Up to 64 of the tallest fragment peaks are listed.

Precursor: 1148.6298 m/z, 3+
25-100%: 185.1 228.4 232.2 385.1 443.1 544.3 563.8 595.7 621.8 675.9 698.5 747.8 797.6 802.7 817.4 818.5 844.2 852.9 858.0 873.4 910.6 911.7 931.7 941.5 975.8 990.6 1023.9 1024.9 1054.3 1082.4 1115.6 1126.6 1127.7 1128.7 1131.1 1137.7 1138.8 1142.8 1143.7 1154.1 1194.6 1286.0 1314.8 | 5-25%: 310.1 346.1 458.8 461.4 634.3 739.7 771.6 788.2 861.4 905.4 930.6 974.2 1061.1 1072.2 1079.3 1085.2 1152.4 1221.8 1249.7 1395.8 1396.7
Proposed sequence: VLGSVNKVIIDQNGGVAGANAAGVLPVLPLMEN[Deamidated]GR (favoured, 75%)
Precursor neutral mass: 3442.868 Da
Peak annotations: 232.2 = y2, 563.8 = y10^2, 634.3 = b12^2, 698.5 = b7, 747.8 = b15^2, 797.6 = b8 or b16^2, 817.4 = y7, 818.5 = y7 13C, 861.4 = b18^2, 910.6 = b9, 930.6 = y8, 975.8 = y20^2, 1024.9 = b22^2, 1115.6 = y34^3, 1126.6 = y10, 1127.7 = y10 13C, 1142.8 = precursor-18^3, 1154.1 = y24^2, 1249.7 = b12-17, 1395.8 = y13, 1396.7 = y13 13C

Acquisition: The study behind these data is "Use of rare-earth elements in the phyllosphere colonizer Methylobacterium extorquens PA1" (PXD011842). Source species: Methylorubrum extorquens PA1. Experimental condition: strain: PA1; material: bacterial cells. Proteins were digested with trypsin. MS/MS on Orbitrap Fusion, fragmentation by HCD. The fragment scans are low resolution (about ±0.5 m/z).